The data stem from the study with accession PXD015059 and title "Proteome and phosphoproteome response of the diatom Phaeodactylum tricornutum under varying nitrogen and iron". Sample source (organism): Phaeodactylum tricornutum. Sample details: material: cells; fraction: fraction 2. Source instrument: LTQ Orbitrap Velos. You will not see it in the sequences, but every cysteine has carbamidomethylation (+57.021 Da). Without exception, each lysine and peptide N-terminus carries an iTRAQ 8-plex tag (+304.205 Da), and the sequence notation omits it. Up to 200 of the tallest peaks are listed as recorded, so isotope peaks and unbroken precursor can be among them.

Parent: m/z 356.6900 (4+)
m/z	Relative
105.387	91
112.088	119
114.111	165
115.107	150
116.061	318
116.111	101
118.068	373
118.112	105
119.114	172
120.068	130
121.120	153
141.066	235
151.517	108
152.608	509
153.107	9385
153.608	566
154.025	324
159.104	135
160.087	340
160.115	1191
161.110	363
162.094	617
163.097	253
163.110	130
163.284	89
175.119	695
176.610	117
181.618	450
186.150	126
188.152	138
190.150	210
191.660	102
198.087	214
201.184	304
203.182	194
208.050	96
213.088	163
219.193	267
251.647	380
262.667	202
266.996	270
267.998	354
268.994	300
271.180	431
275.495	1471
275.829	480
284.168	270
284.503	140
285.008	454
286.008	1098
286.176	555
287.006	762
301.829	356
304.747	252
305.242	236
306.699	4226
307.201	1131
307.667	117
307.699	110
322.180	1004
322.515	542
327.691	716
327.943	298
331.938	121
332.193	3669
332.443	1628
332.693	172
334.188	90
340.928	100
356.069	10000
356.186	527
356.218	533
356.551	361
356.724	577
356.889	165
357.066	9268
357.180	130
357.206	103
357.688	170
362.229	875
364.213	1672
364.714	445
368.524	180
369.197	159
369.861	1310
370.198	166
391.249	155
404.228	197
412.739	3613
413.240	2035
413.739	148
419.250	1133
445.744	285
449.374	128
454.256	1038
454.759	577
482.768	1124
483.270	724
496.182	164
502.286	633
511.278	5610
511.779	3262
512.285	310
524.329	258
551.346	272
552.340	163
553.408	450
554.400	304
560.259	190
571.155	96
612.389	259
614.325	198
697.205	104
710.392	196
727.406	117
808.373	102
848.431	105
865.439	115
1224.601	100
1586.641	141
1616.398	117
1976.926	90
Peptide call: GGT[Phospho]PDAPLRR (prob. 99%)
Modified residues: phosphorylation on T3; Formula: C50[13C]7H99N19[15N]O20P; Theoretical neutral mass: 1422.7287 Da; Precursor mass error: +1.5 ppm; Matched intensity: 33%; Measured neutral mass: 1422.731 Da
Labelled peaks: [(112.088, "Imm-R-NH3"), (114.111, "reporter ion"), (115.107, "reporter ion"), (116.111, "reporter ion"), (118.112, "reporter ion"), (119.114, "reporter ion"), (121.120, "reporter ion"), (175.119, "y1"), (262.667, "y4-NH3 2+"), (271.180, "y4 2+"), (275.495, "y7 3+"), (275.829, "y7 3+ isotope"), (306.699, "y5 2+"), (307.201, "y5 2+ isotope"), (307.699, "y5 2+ 2nd isotope"), (332.193, "parent-H3PO4 4+"), (332.443, "parent-H3PO4 4+ isotope"), (332.693, "parent-H3PO4 4+ 2nd isotope"), (362.229, "b1"), (364.213, "y6 2+"), (364.714, "y6 2+ isotope"), (404.228, "y7-NH3 2+"), (412.739, "y7 2+"), (413.240, "y7 2+ isotope"), (413.739, "y7 2+ 2nd isotope"), (419.250, "b2"), (454.256, "y8-H3PO4 2+"), (454.759, "y8-H3PO4 2+ isotope"), (482.768, "y9-H3PO4 2+"), (483.270, "y9-H3PO4 2+ isotope"), (502.286, "b3-H3PO4"), (524.329, "y4-NH3"), (612.389, "y5"), (710.392, "y6-NH3"), (727.406, "y6")]